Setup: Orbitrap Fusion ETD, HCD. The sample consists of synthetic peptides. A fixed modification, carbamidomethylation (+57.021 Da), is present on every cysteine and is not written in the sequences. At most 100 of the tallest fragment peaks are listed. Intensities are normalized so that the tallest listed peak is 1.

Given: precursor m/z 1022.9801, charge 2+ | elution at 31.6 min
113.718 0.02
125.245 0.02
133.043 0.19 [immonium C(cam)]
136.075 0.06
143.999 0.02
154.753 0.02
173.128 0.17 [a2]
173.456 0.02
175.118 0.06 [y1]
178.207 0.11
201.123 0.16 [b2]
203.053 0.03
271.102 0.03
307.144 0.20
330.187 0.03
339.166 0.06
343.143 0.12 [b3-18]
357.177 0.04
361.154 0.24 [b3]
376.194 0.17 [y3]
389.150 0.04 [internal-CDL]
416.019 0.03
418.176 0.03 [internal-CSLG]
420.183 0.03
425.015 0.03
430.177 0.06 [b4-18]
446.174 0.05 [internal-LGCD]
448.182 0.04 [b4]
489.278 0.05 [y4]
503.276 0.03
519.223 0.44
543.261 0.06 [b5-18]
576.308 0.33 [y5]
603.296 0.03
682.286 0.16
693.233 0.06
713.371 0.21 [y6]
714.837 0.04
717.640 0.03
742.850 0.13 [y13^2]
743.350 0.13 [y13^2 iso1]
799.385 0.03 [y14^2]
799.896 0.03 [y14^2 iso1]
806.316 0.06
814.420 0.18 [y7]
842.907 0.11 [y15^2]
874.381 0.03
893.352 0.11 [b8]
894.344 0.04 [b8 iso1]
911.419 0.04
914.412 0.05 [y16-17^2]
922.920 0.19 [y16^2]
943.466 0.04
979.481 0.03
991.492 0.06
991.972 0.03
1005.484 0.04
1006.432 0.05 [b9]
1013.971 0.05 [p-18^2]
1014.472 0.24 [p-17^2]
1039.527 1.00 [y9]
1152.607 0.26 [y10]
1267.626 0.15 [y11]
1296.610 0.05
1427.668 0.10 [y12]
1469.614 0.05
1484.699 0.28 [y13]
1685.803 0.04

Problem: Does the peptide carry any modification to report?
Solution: No reportable modification.

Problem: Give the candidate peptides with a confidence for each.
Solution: SICSLGCDLPQTHSLSNR [99%]

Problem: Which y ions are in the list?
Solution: y1, y3, y4, y5, y6, y7, y9, y10, y11, y12, y13, y14, y15 and y16.